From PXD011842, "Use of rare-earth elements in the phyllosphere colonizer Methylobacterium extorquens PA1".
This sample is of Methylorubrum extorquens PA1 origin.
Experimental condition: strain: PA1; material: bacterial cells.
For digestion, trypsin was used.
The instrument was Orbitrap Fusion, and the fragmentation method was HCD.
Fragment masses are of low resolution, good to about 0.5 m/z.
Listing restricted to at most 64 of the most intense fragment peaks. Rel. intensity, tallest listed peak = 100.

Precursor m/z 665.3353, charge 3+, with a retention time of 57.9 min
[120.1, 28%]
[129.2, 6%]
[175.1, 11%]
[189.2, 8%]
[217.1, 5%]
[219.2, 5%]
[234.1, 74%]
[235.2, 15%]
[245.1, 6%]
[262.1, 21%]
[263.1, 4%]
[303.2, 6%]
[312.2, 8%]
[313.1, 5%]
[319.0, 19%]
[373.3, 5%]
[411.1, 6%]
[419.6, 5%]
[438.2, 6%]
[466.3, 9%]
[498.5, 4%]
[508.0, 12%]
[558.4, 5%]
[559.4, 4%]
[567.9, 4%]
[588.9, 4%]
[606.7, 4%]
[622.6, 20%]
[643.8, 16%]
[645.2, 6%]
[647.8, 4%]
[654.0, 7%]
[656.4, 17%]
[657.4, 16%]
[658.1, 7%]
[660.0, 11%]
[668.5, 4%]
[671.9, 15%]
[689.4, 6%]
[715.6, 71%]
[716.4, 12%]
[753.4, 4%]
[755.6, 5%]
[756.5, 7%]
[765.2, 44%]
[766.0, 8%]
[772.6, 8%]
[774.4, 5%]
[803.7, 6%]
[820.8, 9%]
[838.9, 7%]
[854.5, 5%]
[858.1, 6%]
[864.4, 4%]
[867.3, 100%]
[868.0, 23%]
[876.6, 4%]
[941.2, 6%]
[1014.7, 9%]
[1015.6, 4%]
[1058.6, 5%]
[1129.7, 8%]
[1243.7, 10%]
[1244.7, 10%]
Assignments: y1 +R at 175.1 | y2 +H at 312.2 | y4 +FV at 558.4 | y5 +V at 657.4 | y9 at 1014.7 | y9(2+) at 508.0 | y10 +D at 1129.7 | y11 +N at 1243.7 | y11(2+) at 622.6 | y12(2+) +V at 671.9 | y13(2+) +S at 715.6 | y14(2+) +V at 765.2 | y16(2+) +GF at 867.3 | b2 +[Carbamidomethyl]-GF at 262.1 | b3 +G at 319.0 | b4 +F at 466.3 | a2 at 234.1 | a4 at 438.2 | F immonium at 120.1 | y9 13C at 1015.6
Proposed peptide: [Carbamidomethyl]-GFGFVSVNDGGKDVFVHR (moderate, 65%)